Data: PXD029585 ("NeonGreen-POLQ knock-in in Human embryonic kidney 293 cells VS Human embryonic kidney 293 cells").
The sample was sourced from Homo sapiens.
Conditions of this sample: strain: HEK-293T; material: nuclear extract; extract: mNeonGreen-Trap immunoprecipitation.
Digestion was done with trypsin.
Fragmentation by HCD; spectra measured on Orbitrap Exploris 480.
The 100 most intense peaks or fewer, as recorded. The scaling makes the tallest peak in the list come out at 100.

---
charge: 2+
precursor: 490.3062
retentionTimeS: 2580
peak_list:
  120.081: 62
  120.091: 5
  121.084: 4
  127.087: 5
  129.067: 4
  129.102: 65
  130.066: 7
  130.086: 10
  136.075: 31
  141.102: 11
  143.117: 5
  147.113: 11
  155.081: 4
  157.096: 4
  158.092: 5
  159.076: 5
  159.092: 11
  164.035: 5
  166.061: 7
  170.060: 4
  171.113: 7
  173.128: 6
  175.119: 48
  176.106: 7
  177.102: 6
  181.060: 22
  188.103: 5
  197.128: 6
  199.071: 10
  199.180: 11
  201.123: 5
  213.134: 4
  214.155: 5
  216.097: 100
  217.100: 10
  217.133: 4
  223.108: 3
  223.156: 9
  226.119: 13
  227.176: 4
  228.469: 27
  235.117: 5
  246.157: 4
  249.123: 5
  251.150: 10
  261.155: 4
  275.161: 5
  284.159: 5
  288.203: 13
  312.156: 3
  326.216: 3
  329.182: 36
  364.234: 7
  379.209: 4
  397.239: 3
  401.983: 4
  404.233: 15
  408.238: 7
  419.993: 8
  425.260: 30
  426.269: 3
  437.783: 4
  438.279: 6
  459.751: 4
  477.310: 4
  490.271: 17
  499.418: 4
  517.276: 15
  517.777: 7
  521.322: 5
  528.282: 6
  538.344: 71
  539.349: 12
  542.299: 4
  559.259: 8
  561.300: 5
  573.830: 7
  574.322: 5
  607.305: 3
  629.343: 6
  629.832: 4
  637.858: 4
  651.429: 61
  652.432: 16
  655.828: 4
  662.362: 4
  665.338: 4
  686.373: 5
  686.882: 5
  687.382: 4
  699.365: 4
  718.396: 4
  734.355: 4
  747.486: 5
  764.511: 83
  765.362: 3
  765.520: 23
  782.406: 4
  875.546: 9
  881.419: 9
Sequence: SQLIIHLR
Confidence: 99%
Formula: C44H78N14O11; Calculated monoisotopic mass: 978.5974 Da; Precursor error: +0.4 ppm; Share of listed intensity explained: 50%; Cleavages seen: 6 of 7; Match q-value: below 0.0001; Protein's organism: Homo sapiens; Neutral mass: 978.598 Da; Order taken from the database: S1-Q2
Peak assignments: [(158.092, "y1-NH3"), (175.119, "y1"), (188.103, "a2"), (199.071, "b2-NH3"), (199.180, "LI-CO internal"), (216.097, "b2"), (217.100, "b2 isotope"), (223.156, "IH-CO internal"), (227.176, "LI internal"), (251.150, "IH internal"), (288.203, "y2"), (312.156, "b3-NH3"), (326.216, "y5 2+"), (329.182, "b3"), (364.234, "IIH internal"), (408.238, "y3-NH3"), (425.260, "y3"), (438.279, "y7-NH3 2+"), (521.322, "y4-NH3"), (538.344, "y4"), (539.349, "y4 isotope"), (651.429, "y5"), (652.432, "y5 isotope"), (747.486, "y6-NH3"), (764.511, "y6"), (765.520, "y6 isotope"), (875.546, "y7-NH3")]